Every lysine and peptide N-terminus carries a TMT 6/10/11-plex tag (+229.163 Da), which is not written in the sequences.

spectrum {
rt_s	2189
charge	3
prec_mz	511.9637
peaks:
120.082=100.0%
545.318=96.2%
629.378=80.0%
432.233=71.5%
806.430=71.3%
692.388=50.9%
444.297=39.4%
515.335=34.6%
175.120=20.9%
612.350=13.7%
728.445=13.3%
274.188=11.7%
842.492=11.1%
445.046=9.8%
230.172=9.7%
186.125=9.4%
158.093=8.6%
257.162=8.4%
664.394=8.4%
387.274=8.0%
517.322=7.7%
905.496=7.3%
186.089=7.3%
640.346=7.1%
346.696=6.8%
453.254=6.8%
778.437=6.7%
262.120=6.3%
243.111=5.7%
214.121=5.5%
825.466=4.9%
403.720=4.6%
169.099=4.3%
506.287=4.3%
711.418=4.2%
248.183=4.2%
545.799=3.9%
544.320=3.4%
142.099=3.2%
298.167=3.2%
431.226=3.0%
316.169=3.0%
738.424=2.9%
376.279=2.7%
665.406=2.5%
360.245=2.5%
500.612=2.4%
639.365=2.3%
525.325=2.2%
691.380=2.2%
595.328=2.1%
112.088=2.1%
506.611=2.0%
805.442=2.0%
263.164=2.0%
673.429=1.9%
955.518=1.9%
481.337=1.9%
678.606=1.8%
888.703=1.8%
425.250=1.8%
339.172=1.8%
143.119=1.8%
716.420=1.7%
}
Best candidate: SDLFNVNAGIVR
How sure: 99%
PTMs: only the fixed ones; Molecular formula: C65[13C]4H113N18[15N]O20; Bond coverage: 10 of 11; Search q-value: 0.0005; Precursor neutral mass: 1532.869 Da; Stretches of unproven order: S1-D2
Annotated peaks:
* 175.120 = y1 +R
* 274.188 = y2 +V
* 387.274 = y3 +I
* 444.297 = y4 +G
* 515.335 = y5 +A
* 629.378 = y6 +N
* 728.445 = y7 +V
* 842.492 = y8 +N
* 432.233 = b2 +SD
* 545.318 = b3 +L
* 692.388 = b4 +F
* 806.430 = b5 +N
* 905.496 = b6 +V
* 158.093 = y1-NH3
* 257.162 = y2-NH3
* 612.350 = y6-NH3
* 711.418 = y7-NH3
* 825.466 = y8-NH3
* 517.322 = a3
* 664.394 = a4
* 778.437 = a5
* 506.287 = precursor-NH3^3
* 186.089 = int(NA)
* 186.125 = int(NV-CO)
* 214.121 = int(NV)
* 243.111 = int(NAG)
* 262.120 = int(FN)
* 112.088 = imm(R-NH3)
* 120.082 = imm(F)
* 230.172 = whole tag

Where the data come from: Protease for the digest: trypsin. Note that fragmentation was by HCD.